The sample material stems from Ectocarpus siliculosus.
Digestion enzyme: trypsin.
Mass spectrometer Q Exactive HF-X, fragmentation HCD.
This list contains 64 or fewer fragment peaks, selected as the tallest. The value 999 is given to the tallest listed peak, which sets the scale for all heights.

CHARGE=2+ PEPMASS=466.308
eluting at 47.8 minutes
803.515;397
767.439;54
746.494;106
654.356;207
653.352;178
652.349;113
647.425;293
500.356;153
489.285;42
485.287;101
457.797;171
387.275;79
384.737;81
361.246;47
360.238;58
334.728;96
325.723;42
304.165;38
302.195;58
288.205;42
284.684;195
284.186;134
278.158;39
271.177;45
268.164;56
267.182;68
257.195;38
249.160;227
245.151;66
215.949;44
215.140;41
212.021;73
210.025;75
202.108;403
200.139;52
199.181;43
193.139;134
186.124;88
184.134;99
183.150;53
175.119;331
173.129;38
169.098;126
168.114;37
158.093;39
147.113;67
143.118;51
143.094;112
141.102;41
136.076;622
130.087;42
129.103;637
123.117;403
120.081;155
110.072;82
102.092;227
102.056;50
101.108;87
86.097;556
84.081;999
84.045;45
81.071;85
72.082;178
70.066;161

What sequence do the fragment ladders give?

The precursor appears at m/z 466.308 with charge 2+; its neutral mass is 930.601 Da.

y series from the C-terminal end, starting value H2O + H+ (19.018):
y1 175.119: +156.101 = R
y2 288.205: +113.086 = L/I
y3 387.275: +99.070 = V
y4 500.356: +113.081 = L/I
y5 647.425: +147.069 = F
y6 746.494: +99.069 = V
y7 803.515: +57.021 = G
Remainder from the last y ion to MH+: 128.09 = K

For the matched peptide, KGVFLVLR, the calculated mass is 930.601 Da. Note that the steps do not separate L from I.

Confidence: 99%
Peak assignments: 175.12 y1; 288.21 y2; 387.28 y3; 500.36 y4; 647.43 y5; 746.49 y6; 803.52 y7; 186.12 b2; 158.09 y1-NH3; 271.18 y2-NH3; 168.11 b2-H2O; 169.10 b2-NH3; 267.18 b3-H2O; 268.16 b3-NH3; 101.11 a1; 257.20 a3; 457.80 prec-NH3 2+; 304.17 int. GVF; 72.08 imm(V); 84.08 imm(K-NH3); 86.10 imm(L/I); 120.08 imm(F)